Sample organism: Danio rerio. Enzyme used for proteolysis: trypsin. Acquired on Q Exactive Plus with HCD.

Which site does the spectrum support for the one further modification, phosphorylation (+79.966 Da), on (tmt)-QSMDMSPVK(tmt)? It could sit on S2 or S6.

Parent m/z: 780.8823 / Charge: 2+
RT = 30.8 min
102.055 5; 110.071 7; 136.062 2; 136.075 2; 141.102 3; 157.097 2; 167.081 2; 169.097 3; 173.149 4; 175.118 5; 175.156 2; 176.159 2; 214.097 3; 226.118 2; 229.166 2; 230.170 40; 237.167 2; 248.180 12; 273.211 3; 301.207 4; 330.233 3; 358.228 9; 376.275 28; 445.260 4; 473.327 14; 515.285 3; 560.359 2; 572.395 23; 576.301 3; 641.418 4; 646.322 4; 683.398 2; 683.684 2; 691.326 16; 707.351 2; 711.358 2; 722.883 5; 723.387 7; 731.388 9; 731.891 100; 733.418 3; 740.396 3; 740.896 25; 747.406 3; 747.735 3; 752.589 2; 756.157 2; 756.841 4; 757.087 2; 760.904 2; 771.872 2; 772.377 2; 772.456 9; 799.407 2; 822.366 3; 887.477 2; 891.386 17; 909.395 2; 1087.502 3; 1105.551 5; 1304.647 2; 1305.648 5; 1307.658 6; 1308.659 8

For b2 at 445.260, b4 at 691.326 and b5 at 822.366, S6 gives a match and placement on S2 gives none. The modification is on S6: (tmt)-QSMDMS(ph)PVK(tmt).

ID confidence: firm, 98%
Peak annotations:
731.891	parent-H3PO4²⁺
230.170	cleaved tag
376.275	y1
572.395	y3
891.386	b6-H3PO4
691.326	b4
358.228	b1
772.456	y5-H3PO4
1105.551	y8-H3PO4
445.260	b2
641.418	y4-H3PO4
822.366	b5
1087.502	b8-H3PO4
330.233	a1
576.301	b3
772.377	parent-H2O²⁺ isotope
887.477	y6-H3PO4
771.872	parent-H2O²⁺